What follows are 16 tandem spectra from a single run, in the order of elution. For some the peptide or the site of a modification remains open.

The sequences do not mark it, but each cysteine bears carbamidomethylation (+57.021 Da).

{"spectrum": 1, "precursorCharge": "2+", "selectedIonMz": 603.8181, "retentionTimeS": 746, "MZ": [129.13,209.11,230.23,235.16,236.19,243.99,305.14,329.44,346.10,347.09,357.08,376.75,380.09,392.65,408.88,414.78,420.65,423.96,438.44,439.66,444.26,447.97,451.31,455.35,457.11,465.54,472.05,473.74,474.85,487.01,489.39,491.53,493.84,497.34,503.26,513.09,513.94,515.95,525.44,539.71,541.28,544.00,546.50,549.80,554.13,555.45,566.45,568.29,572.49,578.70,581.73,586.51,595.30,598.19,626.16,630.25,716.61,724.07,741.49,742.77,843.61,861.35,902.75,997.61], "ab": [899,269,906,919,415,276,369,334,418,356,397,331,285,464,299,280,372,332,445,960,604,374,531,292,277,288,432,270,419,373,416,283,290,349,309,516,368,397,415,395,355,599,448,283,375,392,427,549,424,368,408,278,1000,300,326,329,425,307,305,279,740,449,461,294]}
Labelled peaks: 595.30 precursor-H2O++, 129.13 a1 or y1-H2O, 444.26 b4, 572.49 b5, 305.14 y3, 329.44 a3, 465.54 y4, 742.77 b7
Best hit: RLSSQGLCTGK (confidence 55%)

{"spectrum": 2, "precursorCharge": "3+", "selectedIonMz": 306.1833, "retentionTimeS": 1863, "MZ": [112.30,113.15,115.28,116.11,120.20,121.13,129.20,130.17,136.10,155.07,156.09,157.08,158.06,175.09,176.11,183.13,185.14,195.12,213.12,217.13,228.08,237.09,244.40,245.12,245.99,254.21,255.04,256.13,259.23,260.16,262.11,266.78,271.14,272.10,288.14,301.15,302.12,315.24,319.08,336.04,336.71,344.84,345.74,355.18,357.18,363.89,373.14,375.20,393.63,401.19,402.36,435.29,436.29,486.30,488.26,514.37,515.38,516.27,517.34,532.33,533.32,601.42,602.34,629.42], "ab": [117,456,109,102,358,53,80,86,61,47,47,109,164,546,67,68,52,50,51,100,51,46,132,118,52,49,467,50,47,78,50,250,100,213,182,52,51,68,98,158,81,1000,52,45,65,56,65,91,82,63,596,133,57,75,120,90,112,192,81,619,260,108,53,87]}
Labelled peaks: 344.84 y5++, 532.33 y4, 402.36 y6++, 175.09 y1, 120.20 imm F, 533.32 y4 isotope, 266.78 y4++, 288.14 y2, 158.06 y1-NH3, 435.29 y3, 157.08 y1-H2O, 271.14 y2-NH3, 629.42 b5, 315.24 b5++, 357.18 a3
Best hit: LDRPFLR (confidence 98%)

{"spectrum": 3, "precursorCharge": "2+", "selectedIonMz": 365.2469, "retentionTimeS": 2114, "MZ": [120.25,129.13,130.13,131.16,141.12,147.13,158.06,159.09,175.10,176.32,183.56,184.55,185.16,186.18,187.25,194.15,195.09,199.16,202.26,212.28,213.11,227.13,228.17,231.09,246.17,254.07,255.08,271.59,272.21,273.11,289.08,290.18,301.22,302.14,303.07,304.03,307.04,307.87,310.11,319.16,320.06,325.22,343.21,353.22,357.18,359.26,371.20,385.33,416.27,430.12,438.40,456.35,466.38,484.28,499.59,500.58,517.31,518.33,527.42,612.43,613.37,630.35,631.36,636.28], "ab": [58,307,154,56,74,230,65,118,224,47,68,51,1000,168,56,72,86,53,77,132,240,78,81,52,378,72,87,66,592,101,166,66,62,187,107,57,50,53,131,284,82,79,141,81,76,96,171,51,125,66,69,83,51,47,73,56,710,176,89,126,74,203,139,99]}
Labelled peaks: 185.16 a2, 517.31 y5, 246.17 y2, 129.13 y1-H2O, 213.11 b2, 147.13 y1, 630.35 y6, 518.33 y5 isotope, 371.20 b4, 343.21 a4, 612.43 y6-H2O, 416.27 y4, 359.26 y3, 195.09 b2-H2O, 353.22 b4-H2O, 228.17 y2-H2O, 466.38 b5-H2O, 484.28 b5
Best hit: VLTGLVK (confidence 98%)

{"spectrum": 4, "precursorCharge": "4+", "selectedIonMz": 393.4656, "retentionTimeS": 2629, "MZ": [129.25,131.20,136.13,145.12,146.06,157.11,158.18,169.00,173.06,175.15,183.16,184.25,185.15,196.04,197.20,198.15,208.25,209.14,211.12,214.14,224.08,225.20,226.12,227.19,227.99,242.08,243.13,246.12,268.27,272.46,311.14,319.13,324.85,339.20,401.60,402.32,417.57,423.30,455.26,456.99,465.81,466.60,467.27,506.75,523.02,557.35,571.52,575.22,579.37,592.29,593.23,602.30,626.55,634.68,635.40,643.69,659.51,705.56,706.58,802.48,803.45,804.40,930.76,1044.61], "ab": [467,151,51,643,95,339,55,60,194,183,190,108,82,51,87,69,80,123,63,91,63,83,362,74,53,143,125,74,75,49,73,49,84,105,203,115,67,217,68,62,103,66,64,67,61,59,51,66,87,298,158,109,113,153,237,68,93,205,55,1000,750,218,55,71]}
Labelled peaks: no ion series assigned
Best hit: no confident match

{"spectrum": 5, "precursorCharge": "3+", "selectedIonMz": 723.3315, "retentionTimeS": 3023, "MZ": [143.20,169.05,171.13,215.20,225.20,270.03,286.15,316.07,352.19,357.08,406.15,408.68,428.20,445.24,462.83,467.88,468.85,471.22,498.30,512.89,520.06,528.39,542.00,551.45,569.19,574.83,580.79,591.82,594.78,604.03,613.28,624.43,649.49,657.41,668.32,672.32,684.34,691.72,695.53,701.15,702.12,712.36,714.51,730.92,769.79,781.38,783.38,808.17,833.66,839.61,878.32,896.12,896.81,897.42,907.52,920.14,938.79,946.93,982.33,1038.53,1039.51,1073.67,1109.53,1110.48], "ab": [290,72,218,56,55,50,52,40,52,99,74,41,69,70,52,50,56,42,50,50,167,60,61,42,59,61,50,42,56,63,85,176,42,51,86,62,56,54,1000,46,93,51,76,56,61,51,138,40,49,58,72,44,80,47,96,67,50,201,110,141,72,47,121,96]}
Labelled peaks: no ion series assigned
Best hit: none found

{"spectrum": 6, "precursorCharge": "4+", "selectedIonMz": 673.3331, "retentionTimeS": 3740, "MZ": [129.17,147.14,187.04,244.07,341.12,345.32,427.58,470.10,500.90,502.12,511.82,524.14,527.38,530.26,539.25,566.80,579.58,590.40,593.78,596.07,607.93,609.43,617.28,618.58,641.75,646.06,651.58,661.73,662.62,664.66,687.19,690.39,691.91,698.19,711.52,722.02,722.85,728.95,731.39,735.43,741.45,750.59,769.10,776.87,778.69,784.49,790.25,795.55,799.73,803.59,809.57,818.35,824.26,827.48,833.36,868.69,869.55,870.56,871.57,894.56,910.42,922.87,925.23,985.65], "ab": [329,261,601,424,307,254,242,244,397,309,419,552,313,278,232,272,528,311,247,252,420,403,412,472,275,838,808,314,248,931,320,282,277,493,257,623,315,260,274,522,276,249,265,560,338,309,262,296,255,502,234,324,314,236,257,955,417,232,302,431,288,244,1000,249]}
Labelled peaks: 925.23 y18++, 868.69 y17++, 664.66 y13++, 776.87 y15++, 579.58 y17+++, 698.19 y20+++, 617.28 y18+++, 129.17 y1-H2O, 341.12 b4, 147.14 y1, 833.36 y16++, 470.10 b5
Best hit: [Gln->pyro-Glu]-QTAGEEGWLALSHIHNSGRPGFSAGK (confidence 90%)

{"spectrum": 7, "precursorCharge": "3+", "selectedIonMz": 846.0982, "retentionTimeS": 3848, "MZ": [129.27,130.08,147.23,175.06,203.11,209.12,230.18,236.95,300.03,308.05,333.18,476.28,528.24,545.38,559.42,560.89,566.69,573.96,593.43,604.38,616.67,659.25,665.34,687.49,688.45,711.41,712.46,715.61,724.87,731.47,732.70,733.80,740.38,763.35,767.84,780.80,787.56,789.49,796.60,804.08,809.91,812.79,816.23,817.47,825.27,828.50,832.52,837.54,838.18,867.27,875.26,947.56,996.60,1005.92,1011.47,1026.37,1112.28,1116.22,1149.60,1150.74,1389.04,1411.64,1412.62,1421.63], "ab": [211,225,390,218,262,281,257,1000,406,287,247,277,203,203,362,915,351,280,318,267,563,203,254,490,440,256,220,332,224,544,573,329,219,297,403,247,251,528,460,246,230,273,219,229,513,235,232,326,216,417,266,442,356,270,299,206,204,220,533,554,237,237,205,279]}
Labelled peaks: no ion series assigned
Best hit: not identified

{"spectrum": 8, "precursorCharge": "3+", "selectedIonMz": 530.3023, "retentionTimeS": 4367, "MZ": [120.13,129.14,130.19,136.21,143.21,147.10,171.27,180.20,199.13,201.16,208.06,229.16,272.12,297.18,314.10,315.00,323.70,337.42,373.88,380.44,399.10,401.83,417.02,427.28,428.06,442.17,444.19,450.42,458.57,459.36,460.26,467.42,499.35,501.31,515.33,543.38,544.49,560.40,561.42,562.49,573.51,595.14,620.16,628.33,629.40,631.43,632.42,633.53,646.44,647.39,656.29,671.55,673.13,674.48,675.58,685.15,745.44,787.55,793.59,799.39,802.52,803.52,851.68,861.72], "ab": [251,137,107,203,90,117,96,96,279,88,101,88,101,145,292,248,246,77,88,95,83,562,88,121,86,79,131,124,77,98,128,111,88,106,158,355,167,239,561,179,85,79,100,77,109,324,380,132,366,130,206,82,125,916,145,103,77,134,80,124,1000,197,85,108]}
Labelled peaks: no ion series assigned
Best hit: unidentified

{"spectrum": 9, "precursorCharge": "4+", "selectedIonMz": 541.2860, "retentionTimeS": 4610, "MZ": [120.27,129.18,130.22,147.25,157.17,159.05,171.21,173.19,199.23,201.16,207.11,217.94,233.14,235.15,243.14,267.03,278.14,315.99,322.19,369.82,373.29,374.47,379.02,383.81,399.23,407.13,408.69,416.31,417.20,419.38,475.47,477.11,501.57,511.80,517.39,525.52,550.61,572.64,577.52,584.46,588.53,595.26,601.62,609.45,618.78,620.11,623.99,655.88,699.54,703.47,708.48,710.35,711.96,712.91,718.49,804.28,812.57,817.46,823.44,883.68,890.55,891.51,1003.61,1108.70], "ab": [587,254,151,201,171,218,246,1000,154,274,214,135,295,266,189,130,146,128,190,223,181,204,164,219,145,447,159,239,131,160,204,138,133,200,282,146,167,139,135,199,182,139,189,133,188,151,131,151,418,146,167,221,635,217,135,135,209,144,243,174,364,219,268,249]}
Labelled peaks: no ion series assigned
Best hit: unidentified

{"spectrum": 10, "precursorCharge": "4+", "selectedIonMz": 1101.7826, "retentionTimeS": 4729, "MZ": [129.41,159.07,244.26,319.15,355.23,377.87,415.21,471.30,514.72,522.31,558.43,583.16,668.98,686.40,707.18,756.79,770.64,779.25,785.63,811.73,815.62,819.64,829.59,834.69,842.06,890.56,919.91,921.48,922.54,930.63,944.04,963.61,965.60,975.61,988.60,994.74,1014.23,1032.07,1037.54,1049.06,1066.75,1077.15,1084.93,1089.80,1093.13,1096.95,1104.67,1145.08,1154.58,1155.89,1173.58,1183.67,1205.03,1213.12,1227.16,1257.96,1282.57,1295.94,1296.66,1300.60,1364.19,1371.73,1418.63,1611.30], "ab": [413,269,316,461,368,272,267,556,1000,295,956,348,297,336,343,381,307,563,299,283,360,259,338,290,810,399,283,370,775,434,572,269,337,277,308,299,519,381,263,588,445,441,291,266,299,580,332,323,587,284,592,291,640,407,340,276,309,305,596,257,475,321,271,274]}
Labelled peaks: no ion series assigned
Best hit: unidentified

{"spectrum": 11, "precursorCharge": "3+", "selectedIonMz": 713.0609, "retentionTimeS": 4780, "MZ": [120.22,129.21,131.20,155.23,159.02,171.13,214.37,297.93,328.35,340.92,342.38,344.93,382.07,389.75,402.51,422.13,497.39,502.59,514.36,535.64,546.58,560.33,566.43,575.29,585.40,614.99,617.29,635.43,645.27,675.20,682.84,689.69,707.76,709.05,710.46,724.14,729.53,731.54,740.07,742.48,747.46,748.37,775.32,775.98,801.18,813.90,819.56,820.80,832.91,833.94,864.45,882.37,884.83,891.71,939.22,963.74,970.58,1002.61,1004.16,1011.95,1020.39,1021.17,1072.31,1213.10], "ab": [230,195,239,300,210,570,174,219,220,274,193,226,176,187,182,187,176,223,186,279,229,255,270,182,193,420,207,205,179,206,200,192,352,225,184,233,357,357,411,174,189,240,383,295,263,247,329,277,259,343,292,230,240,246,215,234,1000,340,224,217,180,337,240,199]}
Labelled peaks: no ion series assigned
Best hit: unidentified

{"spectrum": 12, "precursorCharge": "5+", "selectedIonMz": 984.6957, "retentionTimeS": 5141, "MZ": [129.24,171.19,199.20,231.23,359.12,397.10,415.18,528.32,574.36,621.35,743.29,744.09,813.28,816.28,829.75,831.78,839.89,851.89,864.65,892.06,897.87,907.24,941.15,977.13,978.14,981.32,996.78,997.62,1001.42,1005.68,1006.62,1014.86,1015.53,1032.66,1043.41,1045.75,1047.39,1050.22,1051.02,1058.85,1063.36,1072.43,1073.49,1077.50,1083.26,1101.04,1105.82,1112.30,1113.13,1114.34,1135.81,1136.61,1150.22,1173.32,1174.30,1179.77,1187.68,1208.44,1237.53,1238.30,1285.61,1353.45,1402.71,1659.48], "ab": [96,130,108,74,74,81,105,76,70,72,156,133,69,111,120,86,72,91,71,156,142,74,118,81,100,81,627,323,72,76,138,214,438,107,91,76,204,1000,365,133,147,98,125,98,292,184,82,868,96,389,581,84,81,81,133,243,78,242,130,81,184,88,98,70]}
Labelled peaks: no ion series assigned
Best hit: unassigned

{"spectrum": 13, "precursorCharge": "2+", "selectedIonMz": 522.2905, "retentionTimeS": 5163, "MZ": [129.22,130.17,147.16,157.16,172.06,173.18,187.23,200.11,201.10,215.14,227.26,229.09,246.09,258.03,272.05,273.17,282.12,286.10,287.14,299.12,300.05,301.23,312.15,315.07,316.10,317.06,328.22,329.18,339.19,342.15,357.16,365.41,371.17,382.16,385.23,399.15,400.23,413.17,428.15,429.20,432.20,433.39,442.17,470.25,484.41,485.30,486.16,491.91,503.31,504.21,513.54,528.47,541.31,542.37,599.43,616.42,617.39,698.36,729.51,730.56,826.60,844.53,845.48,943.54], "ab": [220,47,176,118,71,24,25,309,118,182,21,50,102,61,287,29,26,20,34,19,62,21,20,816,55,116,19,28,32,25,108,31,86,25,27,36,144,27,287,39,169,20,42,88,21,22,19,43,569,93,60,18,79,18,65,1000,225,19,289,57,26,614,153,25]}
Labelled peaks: 616.42 b7, 315.07 y3, 200.11 y2-H2O, 729.51 b8, 428.15 y4, 617.39 b7 isotope, 129.22 y1-H2O, 147.16 y1, 371.17 b4, 730.56 b8 isotope, 429.20 y4 isotope, 826.60 b9
Best hit: AALDSASLPAK (confidence 30%)

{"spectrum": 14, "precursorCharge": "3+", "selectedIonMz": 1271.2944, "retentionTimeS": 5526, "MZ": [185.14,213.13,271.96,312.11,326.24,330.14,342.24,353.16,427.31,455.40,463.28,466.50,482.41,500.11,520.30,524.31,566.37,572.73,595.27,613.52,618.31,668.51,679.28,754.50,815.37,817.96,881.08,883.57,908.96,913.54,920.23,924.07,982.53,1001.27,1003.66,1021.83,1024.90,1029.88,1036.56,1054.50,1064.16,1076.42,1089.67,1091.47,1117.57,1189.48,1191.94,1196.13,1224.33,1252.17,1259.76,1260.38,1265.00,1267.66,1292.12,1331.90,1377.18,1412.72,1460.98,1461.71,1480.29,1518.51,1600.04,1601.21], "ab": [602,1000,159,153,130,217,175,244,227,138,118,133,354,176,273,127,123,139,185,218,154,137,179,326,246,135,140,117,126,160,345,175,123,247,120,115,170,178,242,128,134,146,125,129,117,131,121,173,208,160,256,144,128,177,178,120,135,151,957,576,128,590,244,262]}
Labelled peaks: no ion series assigned
Best hit: no reliable match

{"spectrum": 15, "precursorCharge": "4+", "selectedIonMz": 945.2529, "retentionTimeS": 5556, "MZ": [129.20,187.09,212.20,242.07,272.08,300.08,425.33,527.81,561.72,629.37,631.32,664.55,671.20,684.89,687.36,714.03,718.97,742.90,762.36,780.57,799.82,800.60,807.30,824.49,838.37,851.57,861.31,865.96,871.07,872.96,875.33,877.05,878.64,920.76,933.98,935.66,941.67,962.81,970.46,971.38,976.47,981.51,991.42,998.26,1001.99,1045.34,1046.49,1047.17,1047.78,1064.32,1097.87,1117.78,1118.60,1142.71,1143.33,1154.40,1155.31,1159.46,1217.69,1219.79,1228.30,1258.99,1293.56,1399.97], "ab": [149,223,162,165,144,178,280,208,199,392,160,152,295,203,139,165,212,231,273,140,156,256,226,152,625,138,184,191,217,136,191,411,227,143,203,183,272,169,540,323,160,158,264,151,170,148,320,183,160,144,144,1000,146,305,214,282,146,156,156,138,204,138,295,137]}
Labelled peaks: no ion series assigned
Best hit: no confident match

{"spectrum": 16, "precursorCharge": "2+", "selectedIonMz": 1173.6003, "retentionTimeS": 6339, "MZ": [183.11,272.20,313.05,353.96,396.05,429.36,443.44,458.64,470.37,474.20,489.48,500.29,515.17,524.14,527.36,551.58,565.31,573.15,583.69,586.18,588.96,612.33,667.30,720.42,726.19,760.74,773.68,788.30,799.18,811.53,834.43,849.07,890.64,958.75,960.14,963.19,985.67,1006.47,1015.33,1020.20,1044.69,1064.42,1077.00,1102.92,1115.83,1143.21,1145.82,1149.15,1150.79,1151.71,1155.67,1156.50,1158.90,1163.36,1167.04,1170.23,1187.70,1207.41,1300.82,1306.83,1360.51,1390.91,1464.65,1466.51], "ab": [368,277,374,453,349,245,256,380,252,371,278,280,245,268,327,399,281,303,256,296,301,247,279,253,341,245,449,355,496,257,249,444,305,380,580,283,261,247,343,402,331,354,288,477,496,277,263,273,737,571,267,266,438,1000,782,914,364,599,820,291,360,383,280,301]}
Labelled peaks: no ion series assigned
Best hit: no peptide assigned

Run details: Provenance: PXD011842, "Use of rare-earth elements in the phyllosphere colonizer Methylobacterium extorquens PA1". The sample was obtained from Methylorubrum extorquens PA1. The study examines how rare-earth elements such as La3+ regulate methanol dehydrogenases and other proteins in the phyllosphere bacterium Methylobacterium extorquens PA1. Proteomes of bacteria recovered from Arabidopsis thaliana leaves (in planta) were compared with those of bacteria grown on plates, and La3+-regulated proteins were identified in defined media. Cells lysed in 8 M urea by sonication, reduced with TCEP, alkylated with iodoacetamide, trypsin-digested, C18-desalted; nanoLC on a 50 cm EASY-Spray C18 column, Orbitrap Fusion DDA top-speed with HCD and ion-trap MS2. Experimental condition: strain: PA1; material: bacterial cells. Proteins were subjected to digestion with trypsin. The fragmentation method was HCD, and the measurements were made on Orbitrap Fusion. Low-resolution MS/MS; allow 0.5 m/z on fragment masses.